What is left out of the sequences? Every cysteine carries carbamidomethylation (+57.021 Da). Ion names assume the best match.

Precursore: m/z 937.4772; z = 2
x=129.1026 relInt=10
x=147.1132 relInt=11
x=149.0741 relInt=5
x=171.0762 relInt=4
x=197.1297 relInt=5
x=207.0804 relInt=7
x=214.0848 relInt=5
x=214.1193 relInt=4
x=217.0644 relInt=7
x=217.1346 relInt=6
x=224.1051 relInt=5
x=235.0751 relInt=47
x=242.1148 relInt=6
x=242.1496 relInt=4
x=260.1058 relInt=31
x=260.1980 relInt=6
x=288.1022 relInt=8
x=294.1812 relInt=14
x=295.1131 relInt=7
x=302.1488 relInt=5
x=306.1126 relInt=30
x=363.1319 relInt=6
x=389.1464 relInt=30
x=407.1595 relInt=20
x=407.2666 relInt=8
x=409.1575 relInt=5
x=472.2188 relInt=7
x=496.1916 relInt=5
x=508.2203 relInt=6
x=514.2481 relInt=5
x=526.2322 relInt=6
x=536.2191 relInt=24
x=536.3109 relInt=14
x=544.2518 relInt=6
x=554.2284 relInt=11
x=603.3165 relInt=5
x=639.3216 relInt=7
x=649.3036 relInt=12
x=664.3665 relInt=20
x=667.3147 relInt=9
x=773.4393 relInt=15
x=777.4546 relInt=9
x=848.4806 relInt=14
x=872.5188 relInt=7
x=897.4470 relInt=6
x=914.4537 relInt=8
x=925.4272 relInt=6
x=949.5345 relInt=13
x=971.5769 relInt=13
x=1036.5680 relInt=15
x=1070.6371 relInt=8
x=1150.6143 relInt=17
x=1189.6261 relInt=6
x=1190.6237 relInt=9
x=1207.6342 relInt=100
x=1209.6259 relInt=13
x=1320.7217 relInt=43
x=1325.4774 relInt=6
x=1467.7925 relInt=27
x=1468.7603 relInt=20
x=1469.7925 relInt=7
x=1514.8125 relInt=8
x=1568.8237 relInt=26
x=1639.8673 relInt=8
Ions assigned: 147.11 -> y1 +K, 294.18 -> y2 +F, 407.27 -> y3 +L, 536.31 -> y4 +E, 664.37 -> y5 +Q, 777.45 -> y6 +I, 848.48 -> y7 +A, 949.53 -> y8 +T, 1036.57 -> y9 +S, 1150.61 -> y10 +N, 1207.63 -> y11 +G, 1320.72 -> y12 +I, 1467.79 -> y13 +F, 1568.82 -> y14 +T, 1639.87 -> y15 +A, 235.08 -> b2 +M[+15.9949]S, 306.11 -> b3 +A, 407.16 -> b4 +T, 554.23 -> b5 +F, 667.31 -> b6 +I, 129.10 -> y1-H2O, 1189.63 -> y11-H2O, 171.08 -> b2-CH4SO, 217.06 -> b2-H2O, 242.11 -> b3-CH4SO, 288.10 -> b3-H2O, 389.15 -> b4-H2O, 536.22 -> b5-H2O, 603.32 -> b6-CH4SO, 649.30 -> b6-H2O, 207.08 -> a2, 526.23 -> a5, 639.32 -> a6, 242.15 -> IQ internal
Proposed peptides:
* M[+15.9949]SATFIGNSTAIQELFK (confidence 99%)
Calculated mass: 1872.9292 Da
Share of listed intensity explained: 71%
Backbone bonds with an ion: 15 of 16
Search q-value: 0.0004
Observed mass: 1872.940 Da

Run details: The sample was taken from Mus musculus. Recorded for this sample: material: brain tryptic digest; dose: 100 ng peptide injected. The proteins were cleaved with trypsin. Mass spectrometer Q Exactive, fragmentation HCD.